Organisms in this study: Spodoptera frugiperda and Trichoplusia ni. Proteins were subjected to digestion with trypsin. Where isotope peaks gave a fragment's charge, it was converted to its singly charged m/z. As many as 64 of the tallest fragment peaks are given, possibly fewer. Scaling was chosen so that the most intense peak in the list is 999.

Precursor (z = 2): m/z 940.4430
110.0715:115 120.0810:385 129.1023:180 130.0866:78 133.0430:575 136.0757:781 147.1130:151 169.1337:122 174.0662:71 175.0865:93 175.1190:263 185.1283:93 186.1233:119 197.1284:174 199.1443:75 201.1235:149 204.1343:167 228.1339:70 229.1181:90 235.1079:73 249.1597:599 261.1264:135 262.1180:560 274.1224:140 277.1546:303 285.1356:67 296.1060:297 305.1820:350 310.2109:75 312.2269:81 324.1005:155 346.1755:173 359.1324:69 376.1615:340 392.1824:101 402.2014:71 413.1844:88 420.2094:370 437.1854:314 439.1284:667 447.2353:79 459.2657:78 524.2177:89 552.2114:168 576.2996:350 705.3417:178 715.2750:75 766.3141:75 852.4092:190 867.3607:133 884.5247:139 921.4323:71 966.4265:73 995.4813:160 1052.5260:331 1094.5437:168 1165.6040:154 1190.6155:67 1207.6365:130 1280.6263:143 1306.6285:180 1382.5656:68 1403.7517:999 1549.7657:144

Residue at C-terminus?
K, lysine.

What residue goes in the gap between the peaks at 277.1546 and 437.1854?
The gap is 160.0308, which matches cysteine (C) with carbamidomethylation, residue mass 160.0306.

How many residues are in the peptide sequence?
A total of 16 residues.

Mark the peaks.
136.0757 [immonium Y]; 439.1284 [internal C[Carbamidomethyl]YD]; 249.1597 [a_2]; 133.0430 [immonium C(cam)]; 120.0810 [immonium F]; 420.2094 [y_4]; 305.1820 [y_3]; 576.2996 [y_6]; 1052.5260 [y_10]; 437.1854 [b_3]; 277.1546 [b_2]; 852.4092 [y_8]; 129.1023 [y_1-18]; 705.3417 [y_7]; 552.2114 [internal LC[Carbamidomethyl]YD]; 204.1343 [y_2]; 1165.6040 [y_11]; 147.1130 [y_1]; 1280.6263 [y_12]; 186.1233 [y_2-18]; 392.1824 [internal YDI]; 130.0866 [y_1-17]; 715.2750 [b_5]; 402.2014 [y_4-18]; 921.4323 [y_9-18]

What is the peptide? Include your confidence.
YLC[Carbamidomethyl]YDIISFEGVDTGK - very high

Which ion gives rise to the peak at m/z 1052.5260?
The peak at m/z 1052.5260 is y_10: the last 10 residues (ISFEGVDTGK), charge 1+.

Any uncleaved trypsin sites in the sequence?
Count: 0.